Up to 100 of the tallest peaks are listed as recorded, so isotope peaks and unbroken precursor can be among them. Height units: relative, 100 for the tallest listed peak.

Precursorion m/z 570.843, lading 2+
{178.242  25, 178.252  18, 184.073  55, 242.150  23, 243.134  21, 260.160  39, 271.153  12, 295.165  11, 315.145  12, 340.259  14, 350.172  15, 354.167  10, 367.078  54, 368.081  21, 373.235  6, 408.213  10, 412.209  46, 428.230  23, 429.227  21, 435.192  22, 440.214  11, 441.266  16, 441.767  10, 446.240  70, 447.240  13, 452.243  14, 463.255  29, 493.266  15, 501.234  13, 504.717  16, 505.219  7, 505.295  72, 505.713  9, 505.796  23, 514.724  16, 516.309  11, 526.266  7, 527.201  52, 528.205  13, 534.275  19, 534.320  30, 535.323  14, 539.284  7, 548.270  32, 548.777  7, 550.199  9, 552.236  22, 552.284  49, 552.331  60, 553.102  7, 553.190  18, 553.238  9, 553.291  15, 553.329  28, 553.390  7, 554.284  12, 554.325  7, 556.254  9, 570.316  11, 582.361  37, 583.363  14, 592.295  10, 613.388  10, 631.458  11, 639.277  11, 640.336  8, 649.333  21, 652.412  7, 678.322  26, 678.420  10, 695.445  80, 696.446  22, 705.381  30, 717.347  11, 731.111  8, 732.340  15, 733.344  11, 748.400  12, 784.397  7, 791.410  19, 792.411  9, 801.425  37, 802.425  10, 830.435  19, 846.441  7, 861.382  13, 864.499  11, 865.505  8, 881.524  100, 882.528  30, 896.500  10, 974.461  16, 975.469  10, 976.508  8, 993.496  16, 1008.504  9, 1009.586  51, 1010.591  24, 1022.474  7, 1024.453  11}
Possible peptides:
- LLINQLWQL (99%)
PTMs: none; Calculated mass: 1139.6703 Da; Bond coverage: 5 of 8; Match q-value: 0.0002; From protein: Ribosome biogenesis regulatory protein homolog (RRS1, Q15050); Protein positions: 71-79; Protein's organism: Homo sapiens; Observed mass: 1139.671 Da; Residues the ladder does not order: N4-Q5
Annotated peaks: 242.150 y2-H2O, 243.134 y2-NH3, 260.160 y2, 340.259 b3, 428.230 y3-H2O, 446.240 y3, 447.240 y3 isotope, 582.361 b5, 583.363 b5 isotope, 678.420 b6-NH3, 695.445 b6, 696.446 b6 isotope, 784.397 y6-NH3, 801.425 y6, 802.425 y6 isotope, 864.499 b7-NH3, 865.505 b7-NH3 isotope, 881.524 b7, 882.528 b7 isotope, 1009.586 b8, 1010.591 b8 isotope

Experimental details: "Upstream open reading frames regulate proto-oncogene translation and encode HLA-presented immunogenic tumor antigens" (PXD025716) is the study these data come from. Species: Homo sapiens. Sample conditions: material: CD34-enriched hematopoietic progenitor cells from mobilized blood; clinical group: benign (no hematological malignancy); extract: HLA class I peptides (W6/32 immunoaffinity); method: nano-LC-MS/MS, Orbitrap Fusion Lumos, CID, positive. The peptides were measured without protease digestion. Spectra were acquired by CID fragmentation.